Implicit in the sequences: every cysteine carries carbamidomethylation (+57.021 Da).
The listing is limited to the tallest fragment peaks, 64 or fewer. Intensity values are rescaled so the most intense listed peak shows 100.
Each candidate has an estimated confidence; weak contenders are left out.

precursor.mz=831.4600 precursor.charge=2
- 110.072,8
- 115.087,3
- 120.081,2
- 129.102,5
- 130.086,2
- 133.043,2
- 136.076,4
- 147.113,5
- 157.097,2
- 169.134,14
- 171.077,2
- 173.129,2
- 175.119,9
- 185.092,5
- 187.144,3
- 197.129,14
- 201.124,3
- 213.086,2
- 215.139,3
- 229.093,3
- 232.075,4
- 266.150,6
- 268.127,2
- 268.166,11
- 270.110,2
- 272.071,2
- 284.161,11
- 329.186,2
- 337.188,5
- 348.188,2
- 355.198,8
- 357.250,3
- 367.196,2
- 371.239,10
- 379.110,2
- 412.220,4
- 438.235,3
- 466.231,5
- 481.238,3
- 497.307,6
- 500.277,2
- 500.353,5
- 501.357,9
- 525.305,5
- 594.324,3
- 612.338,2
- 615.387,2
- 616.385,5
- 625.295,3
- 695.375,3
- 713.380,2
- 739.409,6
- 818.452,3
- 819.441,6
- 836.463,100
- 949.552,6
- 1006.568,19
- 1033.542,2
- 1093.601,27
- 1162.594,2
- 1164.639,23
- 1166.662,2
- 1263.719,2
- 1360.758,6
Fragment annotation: y1 +R = 175.119, y3 +PV = 371.239, y7 = 739.409, y8 +P = 836.463, y9 +L = 949.552, y10 +G = 1006.568, y11 +S = 1093.601, y12 +A = 1164.639, y14 +PV = 1360.758, b2 +IT = 215.139, b8 = 713.380, y8-H2O = 818.452, y8-NH3 = 819.441, b2-H2O = 197.129, b3-H2O = 284.161, b8-H2O = 695.375, a2 = 187.144, internal SP-CO = 157.097, internal SP = 185.092, internal PPA = 266.150, internal PVA = 268.166, internal PPAA = 337.188, internal SPVA = 355.198, internal PVASG = 412.220, internal PPAAE = 466.231, internal PVASGL = 525.305
Possible identities:
1) ITSPVASGLPPAAEPVR - 90%
Formula: C74H124N20O23
Monoisotopic mass: 1660.9148 Da
Mass error: -5.6 ppm
Matched intensity: 71%
Backbone bonds with an ion: 10 of 16
Species: Spodoptera frugiperda
Specificity: one end was not made by the enzyme
Order taken from the database: I1-T2, P4-V5, P11-E14, P15-V16

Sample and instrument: The study covers Spodoptera frugiperda and Trichoplusia ni. Sample conditions: strain: Sf21; material: cells; extract: tryptic peptides, high pH reversed-phase prefractionated; method: MaxQuant Andromeda peak list, HCD FTMS. For digestion, trypsin was used. Note that fragments of known charge are reported as if singly charged.